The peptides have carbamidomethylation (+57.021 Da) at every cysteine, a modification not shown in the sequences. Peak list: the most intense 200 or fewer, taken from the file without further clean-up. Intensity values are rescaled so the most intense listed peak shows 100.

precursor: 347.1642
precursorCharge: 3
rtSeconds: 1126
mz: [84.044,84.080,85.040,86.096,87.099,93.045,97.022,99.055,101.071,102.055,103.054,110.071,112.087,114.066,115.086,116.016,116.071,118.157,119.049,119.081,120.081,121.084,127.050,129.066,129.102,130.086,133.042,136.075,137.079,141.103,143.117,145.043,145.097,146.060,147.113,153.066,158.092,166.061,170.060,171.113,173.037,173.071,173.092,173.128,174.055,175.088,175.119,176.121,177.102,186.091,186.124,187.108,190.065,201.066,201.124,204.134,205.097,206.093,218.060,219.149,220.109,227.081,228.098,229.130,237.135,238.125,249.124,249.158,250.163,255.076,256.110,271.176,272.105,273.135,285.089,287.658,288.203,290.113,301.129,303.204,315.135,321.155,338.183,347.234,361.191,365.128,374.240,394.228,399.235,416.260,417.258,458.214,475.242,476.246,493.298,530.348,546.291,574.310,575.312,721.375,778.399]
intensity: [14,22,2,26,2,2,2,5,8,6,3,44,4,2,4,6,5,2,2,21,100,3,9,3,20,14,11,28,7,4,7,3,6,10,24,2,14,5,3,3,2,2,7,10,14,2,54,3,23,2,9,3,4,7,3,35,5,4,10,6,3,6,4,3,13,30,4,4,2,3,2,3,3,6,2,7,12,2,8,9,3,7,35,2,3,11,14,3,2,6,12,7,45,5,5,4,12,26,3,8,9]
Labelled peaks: immonium H at 110.07, immonium R-NH3 at 112.09, immonium F at 120.08, immonium F 13C at 121.08, immonium C(cam) at 133.04, immonium Y at 136.08, immonium Y 13C at 137.08, y1-NH3+ at 158.09, y1+ at 175.12, y1+ 13C at 176.12, int. GF-CO at 177.10, int. CG-CO at 190.07, int. GF at 205.10, int. CG at 218.06, int. VH at 237.14, y3++ at 238.13, int. HY-CO at 273.14, y4++ at 287.66, int. HY at 301.13, y2-NH3+ at 321.16, y2+ at 338.18, y5++ at 361.19, int. CGF at 365.13, y3-NH3+ at 458.21, y3+ at 475.24, y3+ 13C at 476.25, y4+ at 574.31, y4+ 13C at 575.31, y5+ at 721.38, y6+ at 778.40
Likeliest peptide: TCGFVHYR
Chance of being right: 99%
Mods: only the fixed ones
Calculated mass: 1038.4705 Da
Bonds covered: 6 of 7
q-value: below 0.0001
Taxon: Toxoplasma gondii
Measured neutral mass: 1038.471 Da
Order not shown by the fragments: T1-C2

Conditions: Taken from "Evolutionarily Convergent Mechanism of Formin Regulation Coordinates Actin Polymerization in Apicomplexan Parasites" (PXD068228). The sample material stems from Toxoplasma gondii ME49. Recorded for this sample: strain: ME49; extract: in-gel tryptic digest. Proteins were subjected to digestion with trypsin. The mass spectrometer was Orbitrap Eclipse.